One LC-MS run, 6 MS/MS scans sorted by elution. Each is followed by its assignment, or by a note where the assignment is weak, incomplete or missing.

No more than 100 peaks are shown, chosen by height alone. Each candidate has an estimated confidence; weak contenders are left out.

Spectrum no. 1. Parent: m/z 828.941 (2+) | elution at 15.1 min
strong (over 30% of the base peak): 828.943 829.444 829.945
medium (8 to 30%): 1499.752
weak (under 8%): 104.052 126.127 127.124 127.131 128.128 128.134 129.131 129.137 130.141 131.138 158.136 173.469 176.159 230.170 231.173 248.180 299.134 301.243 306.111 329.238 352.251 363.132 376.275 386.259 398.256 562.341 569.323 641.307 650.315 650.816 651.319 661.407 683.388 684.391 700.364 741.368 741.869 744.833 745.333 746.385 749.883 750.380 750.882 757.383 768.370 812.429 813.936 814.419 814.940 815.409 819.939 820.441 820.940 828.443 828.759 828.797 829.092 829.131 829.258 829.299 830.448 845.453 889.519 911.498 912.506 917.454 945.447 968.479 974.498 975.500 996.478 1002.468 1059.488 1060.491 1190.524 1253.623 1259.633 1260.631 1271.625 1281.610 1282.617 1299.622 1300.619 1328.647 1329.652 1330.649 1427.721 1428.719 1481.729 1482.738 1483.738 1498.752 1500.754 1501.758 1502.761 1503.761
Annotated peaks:
p^2	828.94
reporter ion	129.14
reporter ion	131.14
reporter ion	130.14
tag ion	230.17
p-18^2	819.94
y11	1328.65
reporter ion	128.13
p-18^2 isotope	820.44
reporter ion	128.13
reporter ion	129.13
y11 isotope	1329.65
y4	683.39
b1	329.24
y1	376.28
b8	974.50
p-18^2 2nd isotope	820.94
b11	1281.61
a1	301.24
b6	746.39
y6	911.50
b11 isotope	1282.62
reporter ion	127.13
reporter ion	127.12
reporter ion	126.13
y11 2nd isotope	1330.65
y4 isotope	684.39
y6 isotope	912.51
b8 isotope	975.50
y10-18	1253.62
y10	1271.63
b2	386.26
b7	845.45
y5	812.43
tag ion isotope	231.17
Hits: {"[+229.1629]-VGGSSEVEVGEK[+229.1629] with a sodium ion in place of a proton (+21.982 Da); the site is not settled": "highly likely"}
Neutral mass: 1655.867 Da

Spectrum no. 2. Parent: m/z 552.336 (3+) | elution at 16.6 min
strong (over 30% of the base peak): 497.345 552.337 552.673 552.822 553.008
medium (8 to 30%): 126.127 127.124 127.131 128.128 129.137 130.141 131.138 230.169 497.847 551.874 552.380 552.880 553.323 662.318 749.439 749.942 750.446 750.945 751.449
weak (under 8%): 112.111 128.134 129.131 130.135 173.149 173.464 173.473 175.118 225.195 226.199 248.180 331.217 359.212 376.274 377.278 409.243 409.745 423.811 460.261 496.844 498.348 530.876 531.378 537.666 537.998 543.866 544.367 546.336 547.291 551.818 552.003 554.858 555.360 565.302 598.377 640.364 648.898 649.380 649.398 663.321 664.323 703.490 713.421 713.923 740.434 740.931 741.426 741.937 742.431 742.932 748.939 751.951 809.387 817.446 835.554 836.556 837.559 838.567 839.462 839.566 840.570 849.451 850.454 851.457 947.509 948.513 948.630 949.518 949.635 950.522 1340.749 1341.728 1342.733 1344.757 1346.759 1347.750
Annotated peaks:
p^3	552.34
p^3 isotope	552.67
p^3 2nd isotope	553.01
y4^2	497.35
b4	662.32
y4^2 isotope	497.85
reporter ion	127.13
reporter ion	126.13
reporter ion	129.14
reporter ion	130.14
reporter ion	127.12
reporter ion	131.14
tag ion	230.17
reporter ion	128.13
reporter ion	128.13
b4 isotope	663.32
reporter ion	129.13
y4^2 2nd isotope	498.35
y7^2	648.90
y1	376.27
b1	359.21
y5^2	554.86
y3^2	423.81
b4 2nd isotope	664.32
y7^2 isotope	649.40
a1	331.22
y6^2	598.38
b5	809.39
b3	547.29
y5^2 isotope	555.36
y1 isotope	377.28
b7^2	640.36
b2	460.26
reporter ion	130.14
p-18^3	546.34
Hits: {"[+229.1629]-ETSN[+0.9840]FIK[+229.1629]K[+229.1629]": "almost certain"}
Mods: a TMT 6/10/11-plex tag on the N-terminus, deamidation on N4, a TMT 6/10/11-plex tag on K7 and a TMT 6/10/11-plex tag on K8
Monoisotopic mass: 1653.9910 Da
Intensity explained: 58%
Neutral mass: 1653.986 Da
Order not shown by the fragments: I6-K7

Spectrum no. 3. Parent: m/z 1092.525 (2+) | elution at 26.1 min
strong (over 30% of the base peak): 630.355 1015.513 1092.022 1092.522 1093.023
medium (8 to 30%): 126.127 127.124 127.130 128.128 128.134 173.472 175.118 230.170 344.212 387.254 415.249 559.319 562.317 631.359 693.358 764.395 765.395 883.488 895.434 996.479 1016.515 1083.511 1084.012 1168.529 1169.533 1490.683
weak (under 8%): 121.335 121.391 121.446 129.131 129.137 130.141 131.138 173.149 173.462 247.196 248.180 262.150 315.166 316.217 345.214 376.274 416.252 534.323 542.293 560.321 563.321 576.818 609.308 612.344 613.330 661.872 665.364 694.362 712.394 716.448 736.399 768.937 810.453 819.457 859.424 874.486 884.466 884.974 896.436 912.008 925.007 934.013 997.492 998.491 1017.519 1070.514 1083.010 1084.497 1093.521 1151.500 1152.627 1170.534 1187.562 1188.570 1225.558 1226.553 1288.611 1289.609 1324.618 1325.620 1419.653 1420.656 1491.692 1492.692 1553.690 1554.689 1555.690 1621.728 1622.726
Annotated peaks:
p^2 isotope	1092.52
p^2	1092.02
p^2 2nd isotope	1093.02
y6	630.36
y10	1015.51
b3	562.32
b5	764.40
reporter ion	127.12
b4	693.36
reporter ion	127.13
b2	415.25
reporter ion	126.13
y6 isotope	631.36
tag ion	230.17
y10 isotope	1016.52
b1	344.21
p-17^2	1083.51
b9	1168.53
p-17^2 isotope	1084.01
b6	895.43
y15	1490.68
reporter ion	128.13
y5	559.32
b7	996.48
reporter ion	128.13
b9 isotope	1169.53
y1	175.12
a2	387.25
b5 isotope	765.40
reporter ion	129.13
y13	1288.61
b13	1553.69
y12	1187.56
y14	1419.65
b4 isotope	694.36
b6 isotope	896.44
reporter ion	131.14
y13 isotope	1289.61
y15 isotope	1491.69
b13 isotope	1554.69
b3 isotope	563.32
a3	534.32
reporter ion	130.14
reporter ion	129.14
p-18^2	1083.01
y5-17	542.29
y14 isotope	1420.66
y16	1621.73
y2	262.15
p^2 3rd isotope	1093.52
y12 isotope	1188.57
b10	1225.56
y5 isotope	560.32
b9 2nd isotope	1170.53
a1	316.22
a4	665.36
a5	736.40
y8	859.42
y10 2nd isotope	1017.52
b13 2nd isotope	1555.69
y16 isotope	1622.73
b11	1324.62
y6-17	613.33
y6-18	612.34
b2 isotope	416.25
b11 isotope	1325.62
y15 2nd isotope	1492.69
b10 isotope	1226.55
b1 isotope	345.21
b9-17	1151.50
Hits: {"[+229.1629]-NAFMAMTGDGVNDAPSLSR as its M+1 isotope": "almost certain"}
Mods: a TMT 6/10/11-plex tag on the N-terminus
Monoisotopic mass: 2182.0350 Da
Intensity explained: 89%
Neutral mass: 2183.035 Da (M+1 peak)
Order not shown by the fragments: G8-D9, N12-D13, P15-L17

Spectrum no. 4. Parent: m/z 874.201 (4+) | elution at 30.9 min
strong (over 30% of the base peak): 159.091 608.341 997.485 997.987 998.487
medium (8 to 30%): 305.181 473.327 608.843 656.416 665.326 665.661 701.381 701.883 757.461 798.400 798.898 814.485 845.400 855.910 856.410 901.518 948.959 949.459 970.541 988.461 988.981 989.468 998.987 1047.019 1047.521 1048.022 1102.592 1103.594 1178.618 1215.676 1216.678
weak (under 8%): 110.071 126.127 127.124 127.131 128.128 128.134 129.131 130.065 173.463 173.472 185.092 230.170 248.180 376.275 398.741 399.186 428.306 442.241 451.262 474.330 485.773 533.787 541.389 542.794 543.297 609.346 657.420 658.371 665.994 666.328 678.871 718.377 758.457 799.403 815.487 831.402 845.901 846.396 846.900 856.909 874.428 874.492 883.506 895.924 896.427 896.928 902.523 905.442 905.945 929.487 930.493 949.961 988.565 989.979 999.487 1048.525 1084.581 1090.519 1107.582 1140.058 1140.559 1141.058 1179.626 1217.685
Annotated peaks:
y15^2 isotope	997.99
y15^2	997.49
y15^2 2nd isotope	998.49
imm. W	159.09
b10	1215.68
b9	1102.59
y15^2 3rd isotope	998.99
b10 isotope	1216.68
y15-17^2	988.98
b4	656.42
y16^2 isotope	1047.52
b9 isotope	1103.59
b6	814.49
y16^2	1047.02
y11^2	798.40
y12^2	855.91
y11^2 isotope	798.90
y16^2 2nd isotope	1048.02
b5	757.46
y15^3 isotope	665.66
y12^2 isotope	856.41
b7	901.52
y14^2	948.96
y15^3	665.33
y7	1178.62
y14^2 isotope	949.46
b8-18	970.54
y13^2	905.44
y13^2 isotope	905.95
y17^2 isotope	1140.56
int. PSVD	399.19
tag ion	230.17
b3	541.39
y14^2 2nd isotope	949.96
b10 2nd isotope	1217.69
b4 isotope	657.42
y1	376.28
b6 isotope	815.49
y15^3 2nd isotope	665.99
y6	1107.58
y17^2	1140.06
y11^2 2nd isotope	799.40
y12^2 2nd isotope	856.91
reporter ion	128.13
y17^2 2nd isotope	1141.06
b7-18	883.51
b2	428.31
y16^2 3rd isotope	1048.53
reporter ion	129.13
y7 isotope	1179.63
y10^2	718.38
b7 isotope	902.52
reporter ion	128.13
int. PS	185.09
y15^3 3rd isotope	666.33
reporter ion	127.12
reporter ion	127.13
imm. H	110.07
b9-18	1084.58
reporter ion	126.13
Hits: {"[+229.1629]-VVLDTGSSNLWVPSVDC[+57.0215]GSIAC[+57.0215]YLH[+57.0215]TK[+229.1629]": "more likely than not"}
Neutral mass: 3492.775 Da

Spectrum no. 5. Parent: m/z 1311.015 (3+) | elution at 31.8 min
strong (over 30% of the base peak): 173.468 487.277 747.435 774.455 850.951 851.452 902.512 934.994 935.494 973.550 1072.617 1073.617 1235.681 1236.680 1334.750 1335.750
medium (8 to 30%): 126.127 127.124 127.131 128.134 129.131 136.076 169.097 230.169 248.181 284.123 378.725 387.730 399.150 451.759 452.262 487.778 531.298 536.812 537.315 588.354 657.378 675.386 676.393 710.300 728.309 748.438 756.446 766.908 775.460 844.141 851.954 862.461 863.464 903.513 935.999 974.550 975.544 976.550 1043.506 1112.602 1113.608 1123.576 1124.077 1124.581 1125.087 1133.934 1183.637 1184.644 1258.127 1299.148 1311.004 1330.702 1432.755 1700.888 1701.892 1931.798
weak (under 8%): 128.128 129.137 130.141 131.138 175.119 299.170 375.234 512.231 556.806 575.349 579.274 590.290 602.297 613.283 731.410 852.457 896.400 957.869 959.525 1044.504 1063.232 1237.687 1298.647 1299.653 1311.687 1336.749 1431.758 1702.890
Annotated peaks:
b9	1072.62
y16^2	850.95
y16^2 isotope	851.45
b8	973.55
b10	1235.68
b11	1334.75
y18^2 isotope	935.49
b7	902.51
y18^2	934.99
b6	774.46
y7	747.44
b11 isotope	1335.75
b9 isotope	1073.62
b10 isotope	1236.68
b5	675.39
y10	1112.60
b8 isotope	974.55
y8	862.46
y11	1183.64
y16 isotope	1701.89
y16	1700.89
b4	588.35
y16^2 2nd isotope	851.95
int. PADD	399.15
imm. Y	136.08
tag ion	230.17
y10 isotope	1113.61
y12	1330.70
y11 isotope	1184.64
y18^2 2nd isotope	936.00
reporter ion	127.12
b7 isotope	903.51
reporter ion	129.13
reporter ion	128.13
y7 isotope	748.44
int. PAD	284.12
y25^2 isotope	1299.15
b5 isotope	676.39
b6 isotope	775.46
int. PA	169.10
b6-18	756.45
y13 isotope	1432.76
reporter ion	126.13
reporter ion	127.13
y14^2	766.91
y8 isotope	863.46
b5-18	657.38
y3	375.23
b10 2nd isotope	1237.69
y25^2	1298.65
int. PADDL	512.23
y1	175.12
reporter ion	128.13
b11 2nd isotope	1336.75
int. PADDLT	613.28
reporter ion	130.14
reporter ion	129.14
y25^2 2nd isotope	1299.65
y13	1431.76
y10^2	556.81
y16^2 3rd isotope	852.46
y5	575.35
y16 2nd isotope	1702.89
int. VQA	299.17
reporter ion	131.14
Hits: {"[+229.1629]-GSITSVQAVYVPADDLTDPAPATTFAHLDATTVLSR as its M+1 isotope": "almost certain"}
Mods: a TMT 6/10/11-plex tag on the N-terminus
Monoisotopic mass: 3929.0261 Da
Intensity explained: 67%
Neutral mass: 3930.023 Da (M+1 peak)
Order not shown by the fragments: G1-T4, P12-D18, P19-A20, P21-A22, H27-L28, A30-T31, T32-V33, L34-S35

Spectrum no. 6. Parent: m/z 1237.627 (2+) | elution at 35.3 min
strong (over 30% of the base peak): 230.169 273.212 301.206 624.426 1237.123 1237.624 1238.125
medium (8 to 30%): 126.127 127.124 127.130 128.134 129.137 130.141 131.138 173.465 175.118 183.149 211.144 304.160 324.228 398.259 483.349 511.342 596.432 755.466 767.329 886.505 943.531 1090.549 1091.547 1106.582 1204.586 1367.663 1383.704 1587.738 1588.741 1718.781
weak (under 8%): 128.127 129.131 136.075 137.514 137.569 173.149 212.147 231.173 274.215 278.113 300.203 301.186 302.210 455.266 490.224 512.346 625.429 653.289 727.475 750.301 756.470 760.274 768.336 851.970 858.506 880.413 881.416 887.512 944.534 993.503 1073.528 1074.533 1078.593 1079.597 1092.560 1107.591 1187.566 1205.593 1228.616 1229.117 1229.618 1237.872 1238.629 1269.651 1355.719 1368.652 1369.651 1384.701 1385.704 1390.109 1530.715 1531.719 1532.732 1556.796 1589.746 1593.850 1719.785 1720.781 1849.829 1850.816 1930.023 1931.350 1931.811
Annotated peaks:
p^2 isotope	1237.62
p^2 2nd isotope	1238.13
p^2	1237.12
b1	301.21
tag ion	230.17
a1	273.21
b4	624.43
b3	511.34
y9	1090.55
b5	755.47
reporter ion	127.13
reporter ion	127.12
reporter ion	126.13
y9 isotope	1091.55
b6	886.51
y13	1587.74
b7	943.53
a3	483.35
b2	398.26
int. PI	211.14
int. PIL	324.23
y11	1367.66
b10	1383.70
y13 isotope	1588.74
reporter ion	128.13
reporter ion	129.14
y1	175.12
y10	1204.59
int. PI-28	183.15
y6	767.33
y2	304.16
reporter ion	130.14
a4	596.43
y14	1718.78
reporter ion	131.14
b8	1106.58
b5 isotope	756.47
b10 isotope	1384.70
y14 isotope	1719.79
b4 isotope	625.43
p^2 3rd isotope	1238.63
reporter ion	128.13
reporter ion	129.13
b9	1269.65
y10 isotope	1205.59
b1 isotope	302.21
b6 isotope	887.51
p-17^2 isotope	1229.12
y5	653.29
b8 isotope	1107.59
b7 isotope	944.53
y13 2nd isotope	1589.75
b3 isotope	512.35
y4	490.22
y12	1530.72
y7	880.41
y6-17	750.30
p-17^2	1228.62
y6 isotope	768.34
a8 isotope	1079.60
y15	1849.83
y7 isotope	881.42
b10 2nd isotope	1385.70
imm. Y	136.08
a5	727.48
y10-17	1187.57
y9-17	1073.53
y14 2nd isotope	1720.78
a8	1078.59
int. PILM	455.27
tag ion isotope	231.17
y12 isotope	1531.72
y12 2nd isotope	1532.73
a1 isotope	274.22
y9-17 isotope	1074.53
int. PI isotope	212.15
a6	858.51
p-17^2 2nd isotope	1229.62
y8	993.50
int. YN	278.11
Hits: {"[+229.1629]-APILMMGYYNPLLNYGEER as its M+1 isotope": "almost certain"}
Mods: a TMT 6/10/11-plex tag on the N-terminus
Monoisotopic mass: 2472.2384 Da
Intensity explained: 93%
Neutral mass: 2473.239 Da (M+1 peak)
Order not shown by the fragments: G16-E17

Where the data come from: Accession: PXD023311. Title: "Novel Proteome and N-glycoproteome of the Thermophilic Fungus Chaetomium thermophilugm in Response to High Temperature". The biological source of the sample is Thermochaetoides thermophila. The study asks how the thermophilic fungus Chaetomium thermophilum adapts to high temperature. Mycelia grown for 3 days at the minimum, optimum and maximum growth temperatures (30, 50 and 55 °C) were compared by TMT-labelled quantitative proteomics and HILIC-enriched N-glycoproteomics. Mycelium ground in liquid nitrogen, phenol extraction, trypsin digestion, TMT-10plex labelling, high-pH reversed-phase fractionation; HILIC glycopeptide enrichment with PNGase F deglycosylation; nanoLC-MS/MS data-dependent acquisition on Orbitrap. Recorded for this sample: strain: CGMCC 3.17990; material: mycelium; medium: CCM medium; time: 3 days growth; temperature: 30, 50 and 55 °C mixed in one TMT set; fraction: 4. Digested with trypsin. Fragmentation: HCD; instrument: Q Exactive Plus.